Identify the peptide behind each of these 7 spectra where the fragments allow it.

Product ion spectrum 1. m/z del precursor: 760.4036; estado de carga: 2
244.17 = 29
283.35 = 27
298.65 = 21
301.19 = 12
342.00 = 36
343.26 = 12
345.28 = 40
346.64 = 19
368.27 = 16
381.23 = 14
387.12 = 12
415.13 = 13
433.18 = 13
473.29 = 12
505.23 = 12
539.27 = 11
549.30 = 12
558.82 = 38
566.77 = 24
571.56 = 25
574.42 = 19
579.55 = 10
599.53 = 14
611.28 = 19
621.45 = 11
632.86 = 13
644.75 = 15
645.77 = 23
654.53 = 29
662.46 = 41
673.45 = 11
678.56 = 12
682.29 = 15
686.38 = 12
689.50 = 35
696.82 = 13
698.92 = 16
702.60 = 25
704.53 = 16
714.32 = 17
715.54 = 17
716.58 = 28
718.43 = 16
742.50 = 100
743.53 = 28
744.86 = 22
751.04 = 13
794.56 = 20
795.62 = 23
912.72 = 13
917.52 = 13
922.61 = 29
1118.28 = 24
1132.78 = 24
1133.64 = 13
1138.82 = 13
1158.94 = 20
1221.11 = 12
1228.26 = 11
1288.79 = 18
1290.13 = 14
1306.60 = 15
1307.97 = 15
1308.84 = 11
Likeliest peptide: IVSSPLQFC[Carbamidomethyl]AATPK selected as M+1
Estimated probability: 0.45
Measured neutral mass: 1518.793 Da (M+1 peak)
Marked peaks: y2 at 244.17, y3 at 345.28, y7 at 794.56, y8 at 922.61, y10 at 1132.78, y12 at 1306.60, y12-H2O at 1288.79, b6-H2O at 579.55, parent-H2O^2 at 751.04, y10 isotope at 1133.64

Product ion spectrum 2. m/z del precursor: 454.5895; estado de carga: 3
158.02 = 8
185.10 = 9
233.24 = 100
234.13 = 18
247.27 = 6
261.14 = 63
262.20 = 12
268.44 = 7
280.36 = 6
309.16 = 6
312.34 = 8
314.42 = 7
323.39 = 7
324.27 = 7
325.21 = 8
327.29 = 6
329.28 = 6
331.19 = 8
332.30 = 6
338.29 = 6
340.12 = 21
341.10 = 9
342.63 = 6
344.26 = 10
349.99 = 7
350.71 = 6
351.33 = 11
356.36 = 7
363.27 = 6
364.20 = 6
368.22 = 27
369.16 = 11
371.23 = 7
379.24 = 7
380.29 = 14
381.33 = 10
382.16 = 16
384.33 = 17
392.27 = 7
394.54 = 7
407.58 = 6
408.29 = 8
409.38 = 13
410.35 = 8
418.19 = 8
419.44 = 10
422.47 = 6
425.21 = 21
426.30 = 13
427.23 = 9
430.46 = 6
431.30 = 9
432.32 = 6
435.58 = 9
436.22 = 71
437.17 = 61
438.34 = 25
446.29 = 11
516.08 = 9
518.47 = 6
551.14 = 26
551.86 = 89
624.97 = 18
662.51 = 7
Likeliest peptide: none found
Measured neutral mass: 1360.747 Da

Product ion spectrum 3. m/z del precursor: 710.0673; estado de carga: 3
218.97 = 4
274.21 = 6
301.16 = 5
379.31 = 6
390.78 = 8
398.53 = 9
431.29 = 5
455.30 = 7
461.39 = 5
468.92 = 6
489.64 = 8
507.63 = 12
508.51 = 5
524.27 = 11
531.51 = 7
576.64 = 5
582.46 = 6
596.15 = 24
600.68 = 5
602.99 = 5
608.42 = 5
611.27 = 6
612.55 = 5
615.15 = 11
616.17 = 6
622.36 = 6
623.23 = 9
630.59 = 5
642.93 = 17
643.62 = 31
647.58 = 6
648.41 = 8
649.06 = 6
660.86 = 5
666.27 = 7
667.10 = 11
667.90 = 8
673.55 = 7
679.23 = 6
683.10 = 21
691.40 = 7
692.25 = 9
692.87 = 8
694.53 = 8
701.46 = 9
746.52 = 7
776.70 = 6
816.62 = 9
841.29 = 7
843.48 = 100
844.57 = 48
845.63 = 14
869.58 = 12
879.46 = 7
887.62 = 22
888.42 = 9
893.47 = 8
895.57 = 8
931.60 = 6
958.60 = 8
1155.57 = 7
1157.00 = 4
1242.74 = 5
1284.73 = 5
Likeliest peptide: ADSRESLKPATKPVASKSVR selected as M+1
Estimated probability: 0.85
PTMs: none | Molecular formula: C90H159N29O30 | Measured neutral mass: 2127.180 Da (M+1 peak) | Residues whose order the peaks leave open: A1-K8, P9-K12, V14-R20
Marked peaks: y7 at 746.52, y8 at 843.48, b8 at 887.62, b12 at 1284.73, b12^2 at 642.93, b13^2 at 691.40, b8-H2O at 869.58, y8 isotope at 844.57, b8 isotope at 888.42

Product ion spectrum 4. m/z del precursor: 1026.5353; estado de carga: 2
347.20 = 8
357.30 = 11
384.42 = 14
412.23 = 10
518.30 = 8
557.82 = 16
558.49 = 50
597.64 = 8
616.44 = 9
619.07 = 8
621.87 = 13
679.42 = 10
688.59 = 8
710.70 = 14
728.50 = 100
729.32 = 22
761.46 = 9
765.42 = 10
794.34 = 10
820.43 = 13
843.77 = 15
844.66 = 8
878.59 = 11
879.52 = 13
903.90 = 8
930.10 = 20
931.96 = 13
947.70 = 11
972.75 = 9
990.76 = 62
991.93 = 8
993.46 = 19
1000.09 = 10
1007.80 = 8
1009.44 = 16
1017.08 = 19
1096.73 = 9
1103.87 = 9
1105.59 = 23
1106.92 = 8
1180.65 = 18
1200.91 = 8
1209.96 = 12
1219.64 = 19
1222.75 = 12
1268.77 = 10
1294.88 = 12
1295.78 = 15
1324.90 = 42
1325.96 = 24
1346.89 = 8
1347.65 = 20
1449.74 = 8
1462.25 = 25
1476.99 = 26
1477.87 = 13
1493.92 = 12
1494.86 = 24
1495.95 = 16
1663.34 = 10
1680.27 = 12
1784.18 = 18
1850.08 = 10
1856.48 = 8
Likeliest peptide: LYLNSN[Deamidated]KLDFDGLPSGIGK
Estimated probability: 0.50
Also possible: LYLN[Deamidated]SNKLDFDGLPSGIGK - 0.15
Localization is not certain.
Measured neutral mass: 2051.056 Da
Marked peaks, taking the likeliest candidate: y6 at 558.49, y8 at 728.50, y9 at 843.77, y10 at 990.76, y11 at 1105.59, y13 at 1346.89, b8 at 947.70, b10 at 1209.96, b11 at 1324.90, b13 at 1494.86, y4-NH3 at 357.30, y8-H2O at 710.70, y10-H2O at 972.75, y12-H2O at 1200.91, b6-H2O at 688.59, b13-H2O at 1476.99, y8 isotope at 729.32, y9 isotope at 844.66, y10 isotope at 991.93, b11 isotope at 1325.96, b13 isotope at 1495.95

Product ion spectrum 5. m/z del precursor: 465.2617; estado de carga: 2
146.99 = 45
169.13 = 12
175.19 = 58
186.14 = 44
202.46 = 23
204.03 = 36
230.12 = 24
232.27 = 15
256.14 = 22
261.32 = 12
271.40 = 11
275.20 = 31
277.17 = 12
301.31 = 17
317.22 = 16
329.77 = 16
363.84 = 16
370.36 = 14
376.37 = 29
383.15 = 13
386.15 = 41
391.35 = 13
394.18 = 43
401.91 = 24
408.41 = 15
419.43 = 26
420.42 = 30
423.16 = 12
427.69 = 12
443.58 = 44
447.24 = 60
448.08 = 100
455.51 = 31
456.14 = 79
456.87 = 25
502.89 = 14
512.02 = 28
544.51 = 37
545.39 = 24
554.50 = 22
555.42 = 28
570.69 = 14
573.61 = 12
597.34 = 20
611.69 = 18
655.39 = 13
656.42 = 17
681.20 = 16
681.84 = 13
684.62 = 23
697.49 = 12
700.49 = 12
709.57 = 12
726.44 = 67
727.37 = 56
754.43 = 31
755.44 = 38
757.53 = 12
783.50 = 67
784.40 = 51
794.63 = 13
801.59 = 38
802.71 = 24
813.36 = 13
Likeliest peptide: [Carbamidomethyl]-TARPATAGK
Estimated probability: 0.70
Measured neutral mass: 928.509 Da
Marked peaks: y1 at 146.99, y2 at 204.03, y3 at 275.20, y4 at 376.37, y5 at 447.24, y6 at 544.51, y7 at 700.49, b2 at 230.12, b3 at 386.15, b5 at 554.50, b6 at 655.39, b7 at 726.44, b8 at 783.50, y2-H2O at 186.14, parent-H2O^2 at 456.14

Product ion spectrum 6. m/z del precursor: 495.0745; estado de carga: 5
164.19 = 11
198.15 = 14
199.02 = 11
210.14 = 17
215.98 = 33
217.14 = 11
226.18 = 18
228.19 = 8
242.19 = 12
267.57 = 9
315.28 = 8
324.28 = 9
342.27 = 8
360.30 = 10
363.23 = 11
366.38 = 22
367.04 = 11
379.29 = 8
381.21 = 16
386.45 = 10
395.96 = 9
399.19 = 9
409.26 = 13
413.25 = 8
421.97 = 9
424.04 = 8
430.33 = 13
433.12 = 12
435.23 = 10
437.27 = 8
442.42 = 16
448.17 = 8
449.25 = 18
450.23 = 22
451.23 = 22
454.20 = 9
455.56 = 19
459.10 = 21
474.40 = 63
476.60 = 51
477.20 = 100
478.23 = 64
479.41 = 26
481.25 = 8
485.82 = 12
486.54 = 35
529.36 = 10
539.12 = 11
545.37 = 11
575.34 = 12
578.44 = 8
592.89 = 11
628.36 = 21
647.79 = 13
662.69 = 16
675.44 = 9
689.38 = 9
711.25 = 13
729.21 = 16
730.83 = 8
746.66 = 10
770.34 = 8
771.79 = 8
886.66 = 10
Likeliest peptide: unassigned
Measured neutral mass: 2470.336 Da

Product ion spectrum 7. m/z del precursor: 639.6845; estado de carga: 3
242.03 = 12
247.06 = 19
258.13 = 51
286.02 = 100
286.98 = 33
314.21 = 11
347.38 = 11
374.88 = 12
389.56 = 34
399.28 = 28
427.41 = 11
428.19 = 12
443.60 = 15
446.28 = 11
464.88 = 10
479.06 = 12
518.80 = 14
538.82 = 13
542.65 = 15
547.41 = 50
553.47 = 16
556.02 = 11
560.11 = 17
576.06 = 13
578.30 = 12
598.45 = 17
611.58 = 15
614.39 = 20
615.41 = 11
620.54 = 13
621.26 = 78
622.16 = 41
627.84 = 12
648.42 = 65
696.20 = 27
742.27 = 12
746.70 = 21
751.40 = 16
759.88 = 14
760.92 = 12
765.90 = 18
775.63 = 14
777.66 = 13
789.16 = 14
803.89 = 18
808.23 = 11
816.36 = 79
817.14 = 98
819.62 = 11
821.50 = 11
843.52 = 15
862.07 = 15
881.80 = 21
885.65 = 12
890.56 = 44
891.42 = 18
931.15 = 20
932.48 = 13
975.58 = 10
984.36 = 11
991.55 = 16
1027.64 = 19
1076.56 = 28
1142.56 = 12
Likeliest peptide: [Carbamidomethyl]-VEIEANKSVNKTTGLTR
Estimated probability: 0.70
Measured neutral mass: 1916.032 Da
Marked peaks: y4 at 446.28, y5 at 547.41, y6 at 648.42, y8 at 890.56, y10 at 1076.56, y10^2 at 538.82, y14^2 at 759.88, y15^2 at 816.36, b3 at 399.28, b8^2 at 464.88, b9 at 1027.64, b15^2 at 821.50, a2 at 258.13, y8 isotope at 891.42

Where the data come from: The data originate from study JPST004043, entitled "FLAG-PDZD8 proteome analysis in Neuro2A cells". Sample organism: Mus musculus. Digestion was done with trypsin. Tandem mass spectra were obtained on LTQ Orbitrap. Fragment masses are of low resolution, good to about 0.5 m/z.